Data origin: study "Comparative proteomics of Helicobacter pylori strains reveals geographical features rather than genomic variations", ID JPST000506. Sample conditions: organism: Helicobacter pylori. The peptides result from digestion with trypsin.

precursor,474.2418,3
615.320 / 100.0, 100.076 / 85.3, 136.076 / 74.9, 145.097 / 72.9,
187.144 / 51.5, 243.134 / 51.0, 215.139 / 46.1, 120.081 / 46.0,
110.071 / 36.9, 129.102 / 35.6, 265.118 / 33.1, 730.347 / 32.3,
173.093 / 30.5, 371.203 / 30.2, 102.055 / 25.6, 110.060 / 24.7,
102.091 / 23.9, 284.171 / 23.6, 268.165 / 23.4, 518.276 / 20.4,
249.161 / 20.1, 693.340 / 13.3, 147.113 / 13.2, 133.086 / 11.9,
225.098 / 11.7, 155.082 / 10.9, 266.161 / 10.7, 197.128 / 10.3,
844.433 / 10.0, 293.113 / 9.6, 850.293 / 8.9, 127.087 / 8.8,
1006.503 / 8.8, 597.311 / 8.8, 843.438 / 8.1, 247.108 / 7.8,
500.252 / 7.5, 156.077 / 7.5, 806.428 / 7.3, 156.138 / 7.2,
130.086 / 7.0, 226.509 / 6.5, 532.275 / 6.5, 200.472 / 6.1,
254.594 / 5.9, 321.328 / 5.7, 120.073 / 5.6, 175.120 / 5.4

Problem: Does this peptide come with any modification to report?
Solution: No modifications to list.

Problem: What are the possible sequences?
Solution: ATLEYLDPFSHK
Chance of being right: 99%

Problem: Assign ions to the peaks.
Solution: 615.320: y5, 136.076: immonium Y, 145.097: a2, 187.144: internal TL-CO, 243.134: internal LE, 215.139: internal TL, 120.081: immonium F, 110.071: immonium H, 129.102: y1-H2O, 265.118: internal EY-CO, 730.347: y6, 173.093: b2, 371.203: y3, 102.055: immonium E, 284.171: y2, 268.165: b3-H2O, 518.276: y4, 147.113: y1, 225.098: internal SH, 155.082: b2-H2O, 266.161: y2-H2O, 197.128: internal TL-H2O, 293.113: internal EY, 1006.503: y8, 597.311: y5-H2O, 843.438: y7, 500.252: y4-H2O, 130.086: y1-NH3